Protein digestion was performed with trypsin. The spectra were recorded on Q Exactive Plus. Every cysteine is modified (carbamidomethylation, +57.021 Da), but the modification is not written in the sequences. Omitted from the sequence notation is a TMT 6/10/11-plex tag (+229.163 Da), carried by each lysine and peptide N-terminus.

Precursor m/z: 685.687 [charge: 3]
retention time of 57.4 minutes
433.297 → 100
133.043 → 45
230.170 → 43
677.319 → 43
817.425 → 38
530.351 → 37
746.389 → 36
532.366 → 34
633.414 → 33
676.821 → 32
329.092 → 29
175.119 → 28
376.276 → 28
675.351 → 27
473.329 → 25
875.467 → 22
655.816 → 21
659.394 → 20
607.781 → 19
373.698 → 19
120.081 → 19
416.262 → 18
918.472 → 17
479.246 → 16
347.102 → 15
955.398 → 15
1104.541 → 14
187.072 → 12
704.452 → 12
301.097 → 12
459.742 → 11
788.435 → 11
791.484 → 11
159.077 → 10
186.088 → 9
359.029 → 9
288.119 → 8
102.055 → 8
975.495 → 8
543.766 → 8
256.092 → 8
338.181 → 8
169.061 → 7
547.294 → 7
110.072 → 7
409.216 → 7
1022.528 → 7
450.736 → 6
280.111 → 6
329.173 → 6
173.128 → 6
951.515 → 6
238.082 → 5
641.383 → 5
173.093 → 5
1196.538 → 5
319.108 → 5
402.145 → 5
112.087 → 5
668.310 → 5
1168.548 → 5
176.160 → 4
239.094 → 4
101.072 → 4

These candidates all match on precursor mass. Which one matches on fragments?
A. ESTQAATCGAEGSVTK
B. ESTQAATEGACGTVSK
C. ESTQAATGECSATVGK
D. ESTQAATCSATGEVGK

ESTQAATGECSATVGK, option C. The b and y ions that match come to 6 for A, 8 for B, 14 for C and 8 for D.

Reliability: 0.99
Ions assigned:
* 101.072 = immonium Q
* 102.055 = immonium E
* 133.043 = immonium C(cam)
* 230.170 = whole tag
* 288.119 = int. TGE
* 301.097 = int. CSA-H2O
* 319.108 = int. CSA
* 329.092 = int. GEC-H2O
* 347.102 = int. GEC
* 376.276 = y1
* 433.297 = y2
* 532.366 = y3
* 547.294 = b3
* 633.414 = y4
* 675.351 = b4
* 704.452 = y5
* 746.389 = b5
* 791.484 = y6
* 817.425 = b6
* 918.472 = b7
* 951.515 = y7
* 975.495 = b8
* 1104.541 = b9